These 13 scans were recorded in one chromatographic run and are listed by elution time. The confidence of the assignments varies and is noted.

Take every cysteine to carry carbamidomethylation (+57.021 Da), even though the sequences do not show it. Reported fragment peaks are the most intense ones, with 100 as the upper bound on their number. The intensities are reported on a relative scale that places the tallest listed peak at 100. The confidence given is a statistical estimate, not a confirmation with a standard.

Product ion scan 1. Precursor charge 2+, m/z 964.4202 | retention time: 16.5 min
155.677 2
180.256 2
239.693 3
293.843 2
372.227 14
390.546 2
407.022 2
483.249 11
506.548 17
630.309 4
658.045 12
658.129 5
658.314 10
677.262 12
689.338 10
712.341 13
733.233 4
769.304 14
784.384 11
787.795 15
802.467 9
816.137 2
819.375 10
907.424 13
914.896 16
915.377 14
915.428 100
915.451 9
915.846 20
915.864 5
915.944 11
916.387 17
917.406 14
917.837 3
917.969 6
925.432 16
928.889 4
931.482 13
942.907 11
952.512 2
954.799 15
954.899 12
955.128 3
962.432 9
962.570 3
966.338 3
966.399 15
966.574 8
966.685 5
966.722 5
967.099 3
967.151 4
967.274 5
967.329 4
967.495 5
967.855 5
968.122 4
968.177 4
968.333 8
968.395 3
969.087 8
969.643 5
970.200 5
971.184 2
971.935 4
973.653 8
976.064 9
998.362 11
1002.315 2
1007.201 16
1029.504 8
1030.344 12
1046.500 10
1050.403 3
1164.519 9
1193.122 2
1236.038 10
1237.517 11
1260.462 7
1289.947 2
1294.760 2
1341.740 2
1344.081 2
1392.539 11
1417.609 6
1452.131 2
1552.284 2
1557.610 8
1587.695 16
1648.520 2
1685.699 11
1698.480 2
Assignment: SRPTSEGS[Phospho]DIESTEPQK
Match probability: 75%
Alternatives: S[Phospho]RPTSEGSDIESTEPQK (10%)
From protein: La-related protein 7 (LARP7, Q4G0J3)
Observed mass: 1926.826 Da
Peak identities (first sequence):
915.428,prec-H3PO4 2+
372.227,y3
931.482,y8
483.249,y4-H2O
1046.500,y9
689.338,y6
658.314,b6

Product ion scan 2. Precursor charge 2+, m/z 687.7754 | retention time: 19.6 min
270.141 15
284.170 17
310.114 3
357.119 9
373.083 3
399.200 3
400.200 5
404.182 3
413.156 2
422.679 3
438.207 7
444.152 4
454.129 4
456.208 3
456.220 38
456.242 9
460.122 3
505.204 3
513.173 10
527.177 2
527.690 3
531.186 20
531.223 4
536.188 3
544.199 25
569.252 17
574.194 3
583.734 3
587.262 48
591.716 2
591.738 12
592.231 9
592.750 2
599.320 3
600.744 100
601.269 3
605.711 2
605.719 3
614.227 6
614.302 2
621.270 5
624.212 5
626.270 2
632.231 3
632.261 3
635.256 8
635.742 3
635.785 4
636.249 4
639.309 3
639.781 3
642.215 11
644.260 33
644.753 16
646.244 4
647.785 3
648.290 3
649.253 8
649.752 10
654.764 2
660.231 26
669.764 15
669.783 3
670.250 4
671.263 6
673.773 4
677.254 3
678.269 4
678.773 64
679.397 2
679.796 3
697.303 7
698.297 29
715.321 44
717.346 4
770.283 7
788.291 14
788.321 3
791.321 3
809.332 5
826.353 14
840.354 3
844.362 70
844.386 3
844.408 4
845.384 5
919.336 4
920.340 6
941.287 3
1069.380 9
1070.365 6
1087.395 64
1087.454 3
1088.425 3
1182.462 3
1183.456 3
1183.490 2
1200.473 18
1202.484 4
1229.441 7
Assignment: SSLY[Phospho]EQMGDHK
Match probability: 99%
Theoretical neutral mass: 1373.5323 Da
From protein: General transcription factor 3C polypeptide 3 (GTF3C3, Q9Y5Q9)
Observed mass: 1373.536 Da
Peak identities:
600.744,y9 2+
844.362,y7
678.773,prec-H2O 2+
1087.395,y8
587.262,y5
715.321,y6
456.220,y4
644.260,y10 2+
698.297,y6-NH3
660.231,b5
544.199,y8 2+
531.186,b4
1200.473,y9
284.170,y2
569.252,y5-H2O
270.141,b3-H2O
788.291,b6
826.353,y7-H2O
591.738,y9-H2O 2+
642.215,b5-H2O
513.173,b4-H2O
1069.380,y8-H2O
592.231,y9-NH3 2+
357.119,int. LY[Phospho]
635.256,y10-H2O 2+
697.303,y6-H2O
438.207,y4-H2O
770.283,b6-H2O
1070.365,y8-NH3
614.227,int. LY[Phospho]EQ
636.249,y10-NH3 2+ 13C
919.336,b7
444.152,int. SLY[Phospho]
310.114,int. GDH
632.231,a5
399.200,y3
1183.456,y9-NH3
605.719,b10-H2O 2+
373.083,int. Y[Phospho]E
635.742,y10-NH3 2+
1182.462,y9-H2O

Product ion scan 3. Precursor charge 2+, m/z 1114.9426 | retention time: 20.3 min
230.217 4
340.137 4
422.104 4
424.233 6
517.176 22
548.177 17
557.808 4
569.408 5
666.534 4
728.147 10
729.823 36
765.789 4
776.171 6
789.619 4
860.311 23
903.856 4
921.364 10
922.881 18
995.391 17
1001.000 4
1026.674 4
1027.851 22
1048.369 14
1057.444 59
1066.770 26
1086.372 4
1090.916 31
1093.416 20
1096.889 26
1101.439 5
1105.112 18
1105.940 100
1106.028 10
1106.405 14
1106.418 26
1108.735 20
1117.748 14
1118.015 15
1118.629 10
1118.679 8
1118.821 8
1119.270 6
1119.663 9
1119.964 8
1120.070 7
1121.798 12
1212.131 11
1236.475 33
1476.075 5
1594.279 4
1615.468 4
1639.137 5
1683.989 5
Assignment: EEEEPMDTSSVTHTEHY[Phospho]K
Match probability: 65%
Alternatives: EEEEPMDTSSVTHT[Phospho]EHYK (15%); EEEEPMDTSSVT[Phospho]HTEHYK (10%)
From protein: Heterogeneous nuclear ribonucleoprotein R (HNRNPR, O43390)
Observed mass: 2227.871 Da
Peak identities (first sequence):
1105.940,prec-H2O 2+
1106.418,prec-NH3 2+
517.176,b4
995.391,y7
1048.369,b9
921.364,y15 2+

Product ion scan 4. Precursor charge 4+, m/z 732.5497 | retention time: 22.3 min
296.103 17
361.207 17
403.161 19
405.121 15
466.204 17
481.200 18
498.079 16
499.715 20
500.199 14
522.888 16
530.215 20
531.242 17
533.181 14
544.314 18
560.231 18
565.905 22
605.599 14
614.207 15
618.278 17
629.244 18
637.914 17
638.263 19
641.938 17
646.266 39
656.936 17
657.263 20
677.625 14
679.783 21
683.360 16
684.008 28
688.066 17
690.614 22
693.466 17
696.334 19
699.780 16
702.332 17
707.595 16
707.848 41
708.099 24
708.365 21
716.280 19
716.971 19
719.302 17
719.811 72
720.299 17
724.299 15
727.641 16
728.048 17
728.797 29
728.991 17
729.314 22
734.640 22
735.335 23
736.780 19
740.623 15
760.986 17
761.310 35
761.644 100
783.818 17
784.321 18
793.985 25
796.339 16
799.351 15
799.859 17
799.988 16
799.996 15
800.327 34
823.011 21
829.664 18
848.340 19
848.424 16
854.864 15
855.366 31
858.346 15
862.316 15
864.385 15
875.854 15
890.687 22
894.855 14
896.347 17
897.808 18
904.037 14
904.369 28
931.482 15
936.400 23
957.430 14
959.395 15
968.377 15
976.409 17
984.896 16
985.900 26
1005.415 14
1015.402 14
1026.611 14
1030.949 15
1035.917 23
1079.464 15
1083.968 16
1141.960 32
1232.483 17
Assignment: LQDSSDPDTGSEEEGSSRLS[Phospho]PPHS[Phospho]PR
Match probability: 60%
Alternatives: LQDSSDPDTGSEEEGSS[Phospho]RLS[Phospho]PPHSPR (10%); LQDSSDPDTGSEEEGSS[Phospho]RLSPPHS[Phospho]PR (5%); LQDSSDPDTGSEEEGS[Phospho]SRLS[Phospho]PPHSPR (5%)
Observed mass: 2926.170 Da
Peak identities (first sequence):
646.266,b6
761.310,y20 3+
904.369,y15-NH3 2+
565.905,y14 3+
690.614,y18 3+
638.263,y10-H2O 2+
848.340,y14 2+
629.244,b6-NH3
784.321,y13 2+ 13C
1232.483,b12
531.242,b5
783.818,y13 2+
637.914,y16 3+
719.302,y12 2+
656.936,y17 3+
799.859,y14-H3PO4 2+ 13C
728.048,prec-H2O 4+
522.888,y13 3+
984.896,y17 2+
959.395,b9
799.351,y14-H3PO4 2+
858.346,b8

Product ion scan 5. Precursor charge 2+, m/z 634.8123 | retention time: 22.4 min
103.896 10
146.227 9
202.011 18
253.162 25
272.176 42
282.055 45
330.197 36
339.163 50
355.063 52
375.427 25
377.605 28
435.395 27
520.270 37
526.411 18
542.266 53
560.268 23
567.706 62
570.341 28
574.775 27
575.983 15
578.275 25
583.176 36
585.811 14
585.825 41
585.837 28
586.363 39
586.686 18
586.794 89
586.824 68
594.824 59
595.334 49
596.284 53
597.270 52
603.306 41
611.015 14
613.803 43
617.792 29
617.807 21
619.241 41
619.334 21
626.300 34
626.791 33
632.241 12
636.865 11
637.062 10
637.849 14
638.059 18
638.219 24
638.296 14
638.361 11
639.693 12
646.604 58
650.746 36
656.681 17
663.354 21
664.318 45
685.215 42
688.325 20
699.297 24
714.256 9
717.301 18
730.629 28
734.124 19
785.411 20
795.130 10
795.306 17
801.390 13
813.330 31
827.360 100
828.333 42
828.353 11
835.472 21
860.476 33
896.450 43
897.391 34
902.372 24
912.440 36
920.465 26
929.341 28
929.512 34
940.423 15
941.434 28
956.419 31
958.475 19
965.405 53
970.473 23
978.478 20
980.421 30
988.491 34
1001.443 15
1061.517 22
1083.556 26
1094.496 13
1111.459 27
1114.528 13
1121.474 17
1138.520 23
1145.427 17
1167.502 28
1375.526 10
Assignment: LRDY[Phospho]AQLGPR
Match probability: 90%
Theoretical neutral mass: 1267.6074 Da
From protein: WASH complex subunit 5 (WASHC5, Q12768)
Observed mass: 1267.610 Da
Peak identities:
827.360,b6
272.176,y2
585.825,prec-H3PO4 2+
912.440,a7
626.300,prec-NH3 2+
980.421,b8-NH3
570.341,y5
253.162,b2-NH3
578.275,y9 2+
699.297,b5
1138.520,y9-NH3
940.423,b7
1094.496,b9

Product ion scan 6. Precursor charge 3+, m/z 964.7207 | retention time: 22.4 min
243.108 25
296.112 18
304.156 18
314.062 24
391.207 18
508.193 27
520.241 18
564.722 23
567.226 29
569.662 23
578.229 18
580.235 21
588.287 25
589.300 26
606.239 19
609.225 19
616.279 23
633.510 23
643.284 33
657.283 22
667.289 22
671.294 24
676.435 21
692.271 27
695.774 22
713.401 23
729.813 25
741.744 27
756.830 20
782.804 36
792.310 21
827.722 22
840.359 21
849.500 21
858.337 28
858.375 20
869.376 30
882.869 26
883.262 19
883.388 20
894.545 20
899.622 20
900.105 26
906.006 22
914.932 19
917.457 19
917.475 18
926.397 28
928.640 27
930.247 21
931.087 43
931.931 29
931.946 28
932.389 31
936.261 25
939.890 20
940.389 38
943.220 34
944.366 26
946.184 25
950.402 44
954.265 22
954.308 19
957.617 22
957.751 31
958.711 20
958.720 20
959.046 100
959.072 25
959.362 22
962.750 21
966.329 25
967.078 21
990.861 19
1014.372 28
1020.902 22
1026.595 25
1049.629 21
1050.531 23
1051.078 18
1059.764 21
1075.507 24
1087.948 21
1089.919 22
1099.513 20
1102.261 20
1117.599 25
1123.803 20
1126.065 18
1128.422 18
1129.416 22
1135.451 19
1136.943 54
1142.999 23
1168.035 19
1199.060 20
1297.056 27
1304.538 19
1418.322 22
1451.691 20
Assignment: RGPNYTSGY[Phospho]GTNSELSNPSET[Phospho]ESER
Match probability: 35%
Alternatives: RGPNYTSGY[Phospho]GTNSELSNPS[Phospho]ETESER (25%); RGPNYTSGY[Phospho]GTNSELSNPSETES[Phospho]ER (20%)
Observed mass: 2891.140 Da
Peak identities (first sequence):
959.046,prec-NH3 3+
940.389,b17 2+ 13C
782.804,b14 2+
567.226,b10 2+
1014.372,y8
882.869,b16 2+
588.287,b5
564.722,y9 2+
1129.416,y9 13C
1087.948,b20-NH3 2+
939.890,b17 2+
958.711,prec-H2O 3+
609.225,b11-NH3 2+
304.156,y2
1128.422,y9
520.241,y4

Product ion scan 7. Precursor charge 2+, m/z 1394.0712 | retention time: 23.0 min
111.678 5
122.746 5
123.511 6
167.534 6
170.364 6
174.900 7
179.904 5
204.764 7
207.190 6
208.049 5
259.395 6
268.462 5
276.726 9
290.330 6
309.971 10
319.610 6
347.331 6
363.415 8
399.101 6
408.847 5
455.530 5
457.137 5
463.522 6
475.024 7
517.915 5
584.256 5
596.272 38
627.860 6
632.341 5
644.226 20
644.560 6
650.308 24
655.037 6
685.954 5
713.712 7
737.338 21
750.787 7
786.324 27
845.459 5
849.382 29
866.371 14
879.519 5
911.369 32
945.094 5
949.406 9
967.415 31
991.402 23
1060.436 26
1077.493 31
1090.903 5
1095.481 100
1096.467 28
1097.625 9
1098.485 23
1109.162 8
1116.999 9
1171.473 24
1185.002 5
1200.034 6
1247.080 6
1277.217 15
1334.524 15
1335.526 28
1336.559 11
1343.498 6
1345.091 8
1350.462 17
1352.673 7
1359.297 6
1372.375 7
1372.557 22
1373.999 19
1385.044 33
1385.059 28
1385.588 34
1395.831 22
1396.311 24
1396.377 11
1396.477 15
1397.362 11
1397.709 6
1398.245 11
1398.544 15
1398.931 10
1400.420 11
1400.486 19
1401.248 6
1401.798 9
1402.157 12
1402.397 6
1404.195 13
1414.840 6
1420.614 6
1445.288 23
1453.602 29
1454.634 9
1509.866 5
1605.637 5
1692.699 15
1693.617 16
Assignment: SSSSVTTSETQPCTPSSSDY[Phospho]SDLQR
Match probability: 35%
Alternatives: SSSSVTTSETQPCTPSSSDYS[Phospho]DLQR (25%); SSSSVTTSETQPCTPSSS[Phospho]DYSDLQR (15%); SSSSVTTSETQPCTPSS[Phospho]SDYSDLQR (10%)
From protein: Vasodilator-stimulated phosphoprotein (VASP, P50552)
Observed mass: 2786.128 Da
Peak identities (first sequence):
1095.481,b11
967.415,b10
1453.602,b14
1335.526,b13-NH3
1385.059,prec-H2O 2+
1060.436,y18-H2O 2+
650.308,b7
737.338,b8
1334.524,y11
866.371,b9
949.406,b10-H2O
1345.091,prec-H3PO4 2+

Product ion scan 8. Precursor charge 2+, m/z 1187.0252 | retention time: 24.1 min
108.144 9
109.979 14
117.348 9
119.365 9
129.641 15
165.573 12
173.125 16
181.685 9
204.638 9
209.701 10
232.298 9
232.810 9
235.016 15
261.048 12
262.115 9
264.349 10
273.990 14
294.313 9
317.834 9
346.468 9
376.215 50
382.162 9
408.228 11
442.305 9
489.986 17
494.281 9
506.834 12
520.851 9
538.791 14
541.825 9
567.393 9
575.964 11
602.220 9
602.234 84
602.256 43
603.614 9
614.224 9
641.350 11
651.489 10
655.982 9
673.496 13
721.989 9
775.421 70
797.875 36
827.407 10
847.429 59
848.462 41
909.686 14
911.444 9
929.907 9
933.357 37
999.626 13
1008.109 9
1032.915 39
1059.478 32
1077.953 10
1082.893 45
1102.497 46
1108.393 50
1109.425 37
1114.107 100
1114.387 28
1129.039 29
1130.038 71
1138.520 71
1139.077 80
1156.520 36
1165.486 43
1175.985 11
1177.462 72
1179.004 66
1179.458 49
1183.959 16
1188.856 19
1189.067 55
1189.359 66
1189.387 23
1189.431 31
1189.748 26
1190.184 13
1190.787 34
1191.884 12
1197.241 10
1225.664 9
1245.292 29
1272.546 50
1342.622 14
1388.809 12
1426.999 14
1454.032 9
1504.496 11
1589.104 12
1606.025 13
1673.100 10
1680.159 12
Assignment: RQDSDLVQCGVTS[Phospho]PSSAEATGK
Match probability: 45%
Alternatives: RQDSDLVQCGVT[Phospho]SPSSAEATGK (10%)
Observed mass: 2372.036 Da
Peak identities (first sequence):
847.429,y9
376.215,y4
1102.497,b9
602.256,b5
1342.622,b12-NH3

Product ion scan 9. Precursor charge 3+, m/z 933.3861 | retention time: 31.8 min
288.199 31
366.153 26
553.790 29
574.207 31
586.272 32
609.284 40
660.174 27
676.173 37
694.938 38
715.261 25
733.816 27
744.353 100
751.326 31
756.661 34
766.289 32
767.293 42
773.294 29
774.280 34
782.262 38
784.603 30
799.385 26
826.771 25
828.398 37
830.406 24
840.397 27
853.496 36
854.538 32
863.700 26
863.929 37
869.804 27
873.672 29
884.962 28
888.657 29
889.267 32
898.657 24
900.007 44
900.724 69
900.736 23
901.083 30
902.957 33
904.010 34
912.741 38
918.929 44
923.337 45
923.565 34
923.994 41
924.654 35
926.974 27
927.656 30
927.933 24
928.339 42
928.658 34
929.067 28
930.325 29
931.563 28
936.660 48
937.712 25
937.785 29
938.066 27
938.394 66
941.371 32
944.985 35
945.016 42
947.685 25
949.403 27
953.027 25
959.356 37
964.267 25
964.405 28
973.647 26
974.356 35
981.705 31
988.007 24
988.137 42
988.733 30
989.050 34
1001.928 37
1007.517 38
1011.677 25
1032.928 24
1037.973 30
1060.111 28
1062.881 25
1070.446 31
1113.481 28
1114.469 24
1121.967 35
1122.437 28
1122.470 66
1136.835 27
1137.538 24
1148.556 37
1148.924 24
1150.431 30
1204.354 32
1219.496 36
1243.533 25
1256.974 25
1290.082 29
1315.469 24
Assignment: YRSS[Phospho]PTVYNSPTDKEDY[Phospho]MTDLR
Match probability: 15%
Alternatives: YRSS[Phospho]PTVY[Phospho]NSPTDKEDYMTDLR (10%); Y[Phospho]RSSPTVY[Phospho]NSPTDKEDYMTDLR (5%)
Observed mass: 2797.136 Da
Peak identities (first sequence):
900.724,prec-H3PO4 3+
288.199,y2
574.207,b4
1122.437,y8
964.405,y15 2+
1137.538,b10-H3PO4

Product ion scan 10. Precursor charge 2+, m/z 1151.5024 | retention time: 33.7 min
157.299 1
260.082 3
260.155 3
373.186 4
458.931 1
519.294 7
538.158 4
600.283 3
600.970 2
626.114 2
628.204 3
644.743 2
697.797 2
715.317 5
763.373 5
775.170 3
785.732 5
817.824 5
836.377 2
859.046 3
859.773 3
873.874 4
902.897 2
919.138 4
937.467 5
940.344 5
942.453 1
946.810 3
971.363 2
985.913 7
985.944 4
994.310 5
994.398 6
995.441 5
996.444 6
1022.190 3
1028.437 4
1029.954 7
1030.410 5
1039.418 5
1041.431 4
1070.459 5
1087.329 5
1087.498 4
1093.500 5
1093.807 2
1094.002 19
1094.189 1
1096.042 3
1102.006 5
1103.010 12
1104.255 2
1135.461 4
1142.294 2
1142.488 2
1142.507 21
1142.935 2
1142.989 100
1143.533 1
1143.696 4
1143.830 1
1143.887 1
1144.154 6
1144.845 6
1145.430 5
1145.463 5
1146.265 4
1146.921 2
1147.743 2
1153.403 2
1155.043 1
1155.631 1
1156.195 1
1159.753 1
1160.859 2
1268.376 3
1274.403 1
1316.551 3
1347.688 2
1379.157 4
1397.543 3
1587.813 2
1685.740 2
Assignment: QDKPMDTSVLS[Phospho]EEGGEPFQK
Match probability: 35%
Alternatives: QDKPMDTS[Phospho]VLSEEGGEPFQK (20%); QDKPMDT[Phospho]SVLSEEGGEPFQK (5%)
Observed mass: 2300.990 Da
Peak identities (first sequence):
1142.989,prec-NH3 2+
1029.954,y18 2+
519.294,y4
715.317,b6
373.186,int. PFQ
600.283,b5
1685.740,b16-H3PO4
1142.488,prec-H2O 2+

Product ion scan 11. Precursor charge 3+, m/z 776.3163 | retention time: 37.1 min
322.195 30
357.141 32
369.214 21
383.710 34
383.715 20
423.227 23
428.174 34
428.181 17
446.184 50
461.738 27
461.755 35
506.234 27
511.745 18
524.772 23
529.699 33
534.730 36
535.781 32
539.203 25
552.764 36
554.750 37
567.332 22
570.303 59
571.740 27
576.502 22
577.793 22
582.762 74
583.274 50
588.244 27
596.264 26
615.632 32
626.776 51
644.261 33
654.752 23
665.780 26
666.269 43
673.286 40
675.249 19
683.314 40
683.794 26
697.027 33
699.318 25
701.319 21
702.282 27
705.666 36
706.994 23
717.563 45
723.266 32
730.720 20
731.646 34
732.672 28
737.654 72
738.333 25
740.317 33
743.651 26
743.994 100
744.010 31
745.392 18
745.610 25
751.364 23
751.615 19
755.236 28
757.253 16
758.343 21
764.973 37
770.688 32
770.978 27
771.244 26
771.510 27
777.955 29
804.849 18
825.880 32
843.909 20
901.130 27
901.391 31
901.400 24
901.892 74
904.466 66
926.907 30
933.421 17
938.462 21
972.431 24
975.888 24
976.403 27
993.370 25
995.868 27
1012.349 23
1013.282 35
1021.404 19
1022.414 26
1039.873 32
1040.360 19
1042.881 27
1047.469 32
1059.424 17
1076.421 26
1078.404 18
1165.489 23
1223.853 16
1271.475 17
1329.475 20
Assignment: GTEAS[Phospho]PPQNNSGSSS[Phospho]PVFTFR
Match probability: 65%
Alternatives: GTEASPPQNNS[Phospho]GSSS[Phospho]PVFTFR (10%); GTEASPPQNNSGS[Phospho]SS[Phospho]PVFTFR (5%)
Observed mass: 2325.927 Da
Peak identities (first sequence):
582.762,y10 2+
570.303,y4
740.317,y13 2+
461.738,y8-H3PO4 2+
743.651,prec-H3PO4 3+
975.888,y17-H2O 2+
901.400,y16 2+
383.715,y6 2+
933.421,y7
428.181,b5-H3PO4

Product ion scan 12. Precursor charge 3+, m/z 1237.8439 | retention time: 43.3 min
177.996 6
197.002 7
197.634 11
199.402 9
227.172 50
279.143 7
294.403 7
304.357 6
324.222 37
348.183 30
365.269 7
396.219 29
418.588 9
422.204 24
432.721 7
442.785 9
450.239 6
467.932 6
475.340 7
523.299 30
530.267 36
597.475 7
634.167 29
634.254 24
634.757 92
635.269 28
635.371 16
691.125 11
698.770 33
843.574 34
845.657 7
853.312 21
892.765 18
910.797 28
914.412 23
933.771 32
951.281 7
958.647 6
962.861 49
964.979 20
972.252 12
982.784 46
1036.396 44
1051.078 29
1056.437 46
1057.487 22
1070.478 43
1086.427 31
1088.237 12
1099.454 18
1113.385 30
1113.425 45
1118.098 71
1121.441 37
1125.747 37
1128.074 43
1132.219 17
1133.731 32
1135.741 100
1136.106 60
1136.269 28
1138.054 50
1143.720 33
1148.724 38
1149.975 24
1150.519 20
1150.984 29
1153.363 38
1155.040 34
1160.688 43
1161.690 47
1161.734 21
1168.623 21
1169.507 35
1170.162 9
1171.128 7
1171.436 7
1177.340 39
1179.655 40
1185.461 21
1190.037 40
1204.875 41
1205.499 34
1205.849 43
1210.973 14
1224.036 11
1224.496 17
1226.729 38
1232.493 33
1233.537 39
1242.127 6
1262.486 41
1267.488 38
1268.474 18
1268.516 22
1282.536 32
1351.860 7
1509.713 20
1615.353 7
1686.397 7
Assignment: LIPLDEECSMDET[Phospho]PYVETLEPGGSGGS[Phospho]PDGAGGSK
Match probability: 25%
Alternatives: LIPLDEECSMDETPY[Phospho]VETLEPGGSGGS[Phospho]PDGAGGSK (20%); LIPLDEECSMDETPYVET[Phospho]LEPGGSGGS[Phospho]PDGAGGSK (5%)
Observed mass: 3710.510 Da
Peak identities (first sequence):
227.172,b2
1113.425,y13
1262.486,y25 2+
1267.488,y15
1169.507,y15-H3PO4
698.770,y16 2+
348.183,y4
634.254,y15 2+
1057.487,b9

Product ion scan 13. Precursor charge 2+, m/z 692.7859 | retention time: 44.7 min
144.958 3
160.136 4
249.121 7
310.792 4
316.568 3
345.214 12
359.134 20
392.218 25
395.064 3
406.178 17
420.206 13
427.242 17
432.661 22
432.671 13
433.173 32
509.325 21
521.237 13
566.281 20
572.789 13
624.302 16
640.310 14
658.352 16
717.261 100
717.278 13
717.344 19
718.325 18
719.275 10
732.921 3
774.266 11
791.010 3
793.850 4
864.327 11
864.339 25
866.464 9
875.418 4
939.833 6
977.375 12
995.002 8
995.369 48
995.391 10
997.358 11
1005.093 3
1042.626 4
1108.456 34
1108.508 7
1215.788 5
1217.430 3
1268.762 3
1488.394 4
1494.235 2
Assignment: EFIMFPY[Phospho]DSR
Match probability: 90%
Theoretical neutral mass: 1383.5570 Da
From protein: Protein TASOR (TASOR, Q9UK61)
Observed mass: 1383.557 Da
Peak identities:
717.261,y5
995.369,y7
1108.456,y8
359.134,y5 2+
521.237,b4
432.671,y6 2+
864.327,y6
249.121,a2

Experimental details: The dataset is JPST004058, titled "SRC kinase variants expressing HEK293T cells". Species: Homo sapiens. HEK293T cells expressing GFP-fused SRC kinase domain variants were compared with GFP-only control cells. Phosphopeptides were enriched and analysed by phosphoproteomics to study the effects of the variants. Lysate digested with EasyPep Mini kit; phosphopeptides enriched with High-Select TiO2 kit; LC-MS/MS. The sample: strain: HEK293T; material: cell lysate; extract: TiO2 phosphopeptide enrichment. Proteolysis was carried out with trypsin.